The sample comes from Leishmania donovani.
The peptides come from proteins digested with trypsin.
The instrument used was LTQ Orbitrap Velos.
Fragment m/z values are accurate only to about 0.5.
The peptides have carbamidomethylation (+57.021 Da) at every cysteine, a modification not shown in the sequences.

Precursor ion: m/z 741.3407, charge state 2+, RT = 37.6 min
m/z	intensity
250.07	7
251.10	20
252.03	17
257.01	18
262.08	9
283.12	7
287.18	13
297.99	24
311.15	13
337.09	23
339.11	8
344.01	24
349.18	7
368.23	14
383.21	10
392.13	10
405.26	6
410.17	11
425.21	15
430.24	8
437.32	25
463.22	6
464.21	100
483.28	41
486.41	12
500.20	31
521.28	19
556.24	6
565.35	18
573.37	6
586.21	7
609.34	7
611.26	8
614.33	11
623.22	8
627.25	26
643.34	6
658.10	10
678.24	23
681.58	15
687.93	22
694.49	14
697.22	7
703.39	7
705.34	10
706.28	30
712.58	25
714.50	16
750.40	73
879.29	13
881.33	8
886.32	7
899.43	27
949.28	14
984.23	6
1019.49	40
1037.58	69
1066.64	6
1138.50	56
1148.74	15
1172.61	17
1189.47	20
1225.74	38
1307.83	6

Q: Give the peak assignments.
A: y2 +SR 262.08 | y4 +AM 464.21 | y5 +T 565.35 | y7 +NA 750.40 | y8 +E 879.29 | y10 +GT 1037.58 | y11 +T 1138.50 | y12 +S 1225.74 | b4 257.01 | b5 +S 344.01 | b8-NH3 586.21 | b11-H2O 899.43

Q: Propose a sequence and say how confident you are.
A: GGAASTGTENATAMSR
Assignment confidence: very high
Alternatives: none found

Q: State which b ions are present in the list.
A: b4 and b5.